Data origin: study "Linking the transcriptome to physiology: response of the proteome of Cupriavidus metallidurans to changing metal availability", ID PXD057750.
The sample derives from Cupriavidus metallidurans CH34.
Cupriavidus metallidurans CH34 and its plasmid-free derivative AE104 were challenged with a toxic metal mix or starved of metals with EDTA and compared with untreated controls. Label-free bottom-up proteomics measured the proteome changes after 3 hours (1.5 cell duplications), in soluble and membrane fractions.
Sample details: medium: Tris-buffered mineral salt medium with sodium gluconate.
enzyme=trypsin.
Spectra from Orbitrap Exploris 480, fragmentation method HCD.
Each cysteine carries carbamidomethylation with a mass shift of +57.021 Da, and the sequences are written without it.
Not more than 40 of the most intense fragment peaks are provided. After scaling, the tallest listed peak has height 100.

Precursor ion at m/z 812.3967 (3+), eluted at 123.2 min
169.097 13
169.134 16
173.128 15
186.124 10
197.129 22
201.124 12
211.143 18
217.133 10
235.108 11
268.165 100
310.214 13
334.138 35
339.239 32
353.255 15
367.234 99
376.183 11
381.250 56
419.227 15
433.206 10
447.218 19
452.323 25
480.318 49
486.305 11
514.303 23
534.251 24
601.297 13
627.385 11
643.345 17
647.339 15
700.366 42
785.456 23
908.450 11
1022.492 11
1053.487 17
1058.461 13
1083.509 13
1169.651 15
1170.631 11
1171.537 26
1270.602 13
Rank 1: AAGYIIAYVDVTDPQQYEQYK - 60%
Peak assignments: y(8) 1083.509